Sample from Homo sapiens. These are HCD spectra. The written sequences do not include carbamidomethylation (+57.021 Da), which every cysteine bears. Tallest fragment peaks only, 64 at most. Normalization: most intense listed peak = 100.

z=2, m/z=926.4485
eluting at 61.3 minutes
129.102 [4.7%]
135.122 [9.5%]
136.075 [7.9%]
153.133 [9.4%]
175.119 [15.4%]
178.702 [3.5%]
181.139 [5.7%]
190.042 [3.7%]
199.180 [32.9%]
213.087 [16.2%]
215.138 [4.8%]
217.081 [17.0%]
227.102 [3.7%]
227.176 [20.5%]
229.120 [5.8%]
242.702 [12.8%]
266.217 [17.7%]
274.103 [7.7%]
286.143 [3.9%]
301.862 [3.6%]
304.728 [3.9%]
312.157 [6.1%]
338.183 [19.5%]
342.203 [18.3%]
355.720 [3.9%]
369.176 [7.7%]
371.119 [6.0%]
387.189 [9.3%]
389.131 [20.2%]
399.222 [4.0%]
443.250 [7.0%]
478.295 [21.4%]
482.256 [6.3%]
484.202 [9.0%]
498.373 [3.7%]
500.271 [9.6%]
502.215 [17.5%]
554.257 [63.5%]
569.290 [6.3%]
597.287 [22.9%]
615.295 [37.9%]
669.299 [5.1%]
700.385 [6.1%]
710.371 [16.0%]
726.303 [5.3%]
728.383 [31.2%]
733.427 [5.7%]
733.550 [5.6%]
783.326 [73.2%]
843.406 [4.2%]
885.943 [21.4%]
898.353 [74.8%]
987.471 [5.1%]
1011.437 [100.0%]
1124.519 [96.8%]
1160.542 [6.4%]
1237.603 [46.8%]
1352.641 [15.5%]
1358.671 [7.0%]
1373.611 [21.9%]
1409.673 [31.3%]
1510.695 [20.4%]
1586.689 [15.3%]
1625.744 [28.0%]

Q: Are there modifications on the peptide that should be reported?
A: Yes. Modification(s): deamidation on N13.

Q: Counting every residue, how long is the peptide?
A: 17 residues in total.

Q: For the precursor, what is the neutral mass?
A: From (m/z − 1.00728) × 2 we get 1850.882 Da.

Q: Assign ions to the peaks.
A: y1 at 175.12; y2 at 338.18; y4 at 554.26; y6 at 726.30; y7 at 783.33; y8 at 898.35; y9 at 1011.44; y10 at 1124.52; y11 at 1237.60; y12 at 1352.64; y14 at 1510.70; y15 at 1625.74; b2 at 227.18; b3 at 342.20; b4 at 443.25; b5 at 500.27; b6 at 615.30; b7 at 728.38; b5-H2O at 482.26; b6-H2O at 597.29; b7-H2O at 710.37; a2 at 199.18; a7 at 700.39; internal DT at 217.08; internal LD at 229.12; internal DTG at 274.10; internal LDTG at 387.19; internal DTGD at 389.13; internal GDII at 399.22; Imm-Y at 136.08

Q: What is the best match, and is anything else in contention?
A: LLDTGDIIIDGGN(deam)SEYR 99%